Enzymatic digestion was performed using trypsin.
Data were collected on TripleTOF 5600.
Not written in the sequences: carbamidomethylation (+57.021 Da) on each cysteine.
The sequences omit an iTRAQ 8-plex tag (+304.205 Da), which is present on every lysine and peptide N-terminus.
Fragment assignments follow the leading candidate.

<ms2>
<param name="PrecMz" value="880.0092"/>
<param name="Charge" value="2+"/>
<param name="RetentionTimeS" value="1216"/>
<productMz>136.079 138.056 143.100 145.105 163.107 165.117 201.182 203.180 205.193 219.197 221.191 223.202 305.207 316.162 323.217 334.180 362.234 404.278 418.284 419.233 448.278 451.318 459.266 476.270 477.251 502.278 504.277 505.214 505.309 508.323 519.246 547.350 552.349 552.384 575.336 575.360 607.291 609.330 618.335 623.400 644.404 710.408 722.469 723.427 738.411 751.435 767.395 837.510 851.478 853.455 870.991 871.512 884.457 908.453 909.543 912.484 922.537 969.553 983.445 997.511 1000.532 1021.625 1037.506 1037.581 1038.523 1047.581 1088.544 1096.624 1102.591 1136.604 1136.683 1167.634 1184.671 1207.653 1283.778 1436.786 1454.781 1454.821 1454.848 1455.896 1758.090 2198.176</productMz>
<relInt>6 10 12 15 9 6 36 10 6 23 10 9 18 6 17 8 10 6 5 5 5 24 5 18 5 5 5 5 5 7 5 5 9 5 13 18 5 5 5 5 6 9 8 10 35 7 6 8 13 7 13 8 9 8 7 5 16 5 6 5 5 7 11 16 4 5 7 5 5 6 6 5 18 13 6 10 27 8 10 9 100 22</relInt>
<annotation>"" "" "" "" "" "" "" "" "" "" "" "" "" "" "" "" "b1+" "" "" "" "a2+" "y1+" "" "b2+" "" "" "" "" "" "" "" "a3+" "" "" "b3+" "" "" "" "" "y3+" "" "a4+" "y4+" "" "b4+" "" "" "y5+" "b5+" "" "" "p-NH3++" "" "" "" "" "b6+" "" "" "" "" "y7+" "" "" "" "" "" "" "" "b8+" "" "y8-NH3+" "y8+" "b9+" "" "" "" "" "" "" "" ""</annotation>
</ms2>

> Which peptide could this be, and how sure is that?
GNVYLADVATK [very strong]